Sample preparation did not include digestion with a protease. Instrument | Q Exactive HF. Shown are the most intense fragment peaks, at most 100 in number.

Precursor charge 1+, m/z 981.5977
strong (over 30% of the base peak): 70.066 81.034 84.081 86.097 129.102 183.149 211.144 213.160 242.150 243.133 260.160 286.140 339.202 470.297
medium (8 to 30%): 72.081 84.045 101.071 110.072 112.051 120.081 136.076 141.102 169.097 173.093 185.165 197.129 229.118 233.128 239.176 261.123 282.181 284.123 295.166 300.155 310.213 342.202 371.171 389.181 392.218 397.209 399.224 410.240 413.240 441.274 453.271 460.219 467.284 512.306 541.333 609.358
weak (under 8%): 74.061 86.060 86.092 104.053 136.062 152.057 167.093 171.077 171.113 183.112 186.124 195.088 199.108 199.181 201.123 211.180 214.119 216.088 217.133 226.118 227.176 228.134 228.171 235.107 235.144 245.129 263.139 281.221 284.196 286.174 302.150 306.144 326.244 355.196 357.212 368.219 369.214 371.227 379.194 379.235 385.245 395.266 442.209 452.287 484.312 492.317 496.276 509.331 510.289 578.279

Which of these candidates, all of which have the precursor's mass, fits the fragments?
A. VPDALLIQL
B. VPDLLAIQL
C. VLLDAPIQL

C, sequence VLLDAPIQL. Matched b and y ions per candidate: 4 for A, 3 for B and 8 for C.

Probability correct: 99%
Interpreted peaks: {"y_2": 260.160, "y_4": 470.297, "y_5": 541.333, "b_2": 213.160, "b_3": 326.244, "b_4": 441.274, "b_5": 512.306, "b_6": 609.358, "y_2-18": 242.150, "y_4-18": 452.287, "y_4-17": 453.271, "a_2": 185.165, "a_5": 484.312, "int API": 282.181, "int DAP": 284.123, "int LDA": 300.155, "int PIQ": 339.202, "int LLD": 342.202, "int LDAP": 397.209, "int APIQ": 410.240, "int LLDA": 413.240, "immonium P": 70.066, "immonium V": 72.081, "immonium Q-17": 84.045, "immonium L/I": 86.097, "immonium Q": 101.071}